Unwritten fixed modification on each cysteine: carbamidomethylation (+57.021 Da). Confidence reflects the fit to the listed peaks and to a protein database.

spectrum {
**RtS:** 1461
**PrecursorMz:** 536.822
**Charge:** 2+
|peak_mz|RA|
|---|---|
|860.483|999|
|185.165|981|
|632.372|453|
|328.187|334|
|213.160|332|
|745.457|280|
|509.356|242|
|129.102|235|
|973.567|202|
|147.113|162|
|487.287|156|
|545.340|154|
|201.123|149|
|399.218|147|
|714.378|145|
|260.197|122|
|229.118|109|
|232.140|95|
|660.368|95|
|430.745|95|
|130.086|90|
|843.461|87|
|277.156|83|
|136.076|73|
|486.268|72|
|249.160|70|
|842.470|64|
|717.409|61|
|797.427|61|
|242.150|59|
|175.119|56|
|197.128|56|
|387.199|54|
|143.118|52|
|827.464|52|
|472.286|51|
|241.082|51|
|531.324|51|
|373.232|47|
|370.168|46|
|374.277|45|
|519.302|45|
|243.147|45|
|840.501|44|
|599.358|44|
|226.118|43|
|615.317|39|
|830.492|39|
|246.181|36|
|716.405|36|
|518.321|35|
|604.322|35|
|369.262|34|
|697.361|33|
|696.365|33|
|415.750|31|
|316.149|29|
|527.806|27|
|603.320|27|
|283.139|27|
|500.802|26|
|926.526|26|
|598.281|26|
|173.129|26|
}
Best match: VLDLSGNKVK
Confidence: 99%
Calculated monoisotopic mass: 1071.6288 Da | Cleavages seen: 8 of 9 | Neutral mass: 1071.629 Da
Ions assigned: 147.113 [y1], 246.181 [y2], 374.277 [y3], 545.340 [y5], 632.372 [y6], 745.457 [y7], 373.232 [y7(2+)], 860.483 [y8], 430.745 [y8(2+)], 973.567 [y9], 487.287 [y9(2+)], 213.160 [b2], 328.187 [b3], 827.464 [b8], 926.526 [b9], 129.102 [y1-18], 130.086 [y1-17], 842.470 [y8-18], 843.461 [y8-17], 185.165 [a2], 173.129 [internal LS-28], 201.123 [internal LS], 229.118 [internal LD], 243.147 [internal NK], 316.149 [internal DLS], 387.199 [internal SGNK]

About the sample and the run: Conditions of this sample: organism: Metallosphaera javensis; material: whole cells; treatment: none (host monoculture). The digestion used trypsin. Mass spectrometer: Orbitrap Exploris 480. Fragmentation method: HCD.